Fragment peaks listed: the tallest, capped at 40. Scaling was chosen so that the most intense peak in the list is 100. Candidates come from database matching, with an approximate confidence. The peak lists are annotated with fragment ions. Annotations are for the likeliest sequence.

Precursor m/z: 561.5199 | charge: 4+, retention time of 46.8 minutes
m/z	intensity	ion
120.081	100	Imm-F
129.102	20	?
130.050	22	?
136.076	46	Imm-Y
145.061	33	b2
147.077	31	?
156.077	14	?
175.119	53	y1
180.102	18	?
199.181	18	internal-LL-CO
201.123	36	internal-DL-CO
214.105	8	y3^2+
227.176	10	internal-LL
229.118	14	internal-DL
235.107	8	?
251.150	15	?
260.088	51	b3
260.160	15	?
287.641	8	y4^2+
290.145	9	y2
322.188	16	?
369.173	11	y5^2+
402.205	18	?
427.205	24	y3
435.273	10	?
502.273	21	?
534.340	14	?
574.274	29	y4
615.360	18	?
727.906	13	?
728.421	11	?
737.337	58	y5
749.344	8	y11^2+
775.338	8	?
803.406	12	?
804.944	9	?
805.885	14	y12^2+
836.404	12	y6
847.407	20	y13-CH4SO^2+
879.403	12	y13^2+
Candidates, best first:
- SGDLLM(ox)IDRENFVYFHDR (confidence 99%)
Formula: C99H147N27O31S; Calculated monoisotopic mass: 2242.0477 Da; Backbone bonds with an ion: 11 of 17; Protein match: Long-chain fatty acid transport protein 2 (Slc27a2, O35488); Neutral mass: 2242.050 Da; Specificity: one end was not made by the enzyme

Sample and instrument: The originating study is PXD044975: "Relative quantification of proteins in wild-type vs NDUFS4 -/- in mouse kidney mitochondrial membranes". The sample was taken from Mus musculus. Sample details: material: kidney mitochondrial membranes; genotype: wild type; health: healthy; time: age 4-5 weeks. The digest was prepared with trypsin. Instrument and fragmentation method: Q Exactive HF, HCD.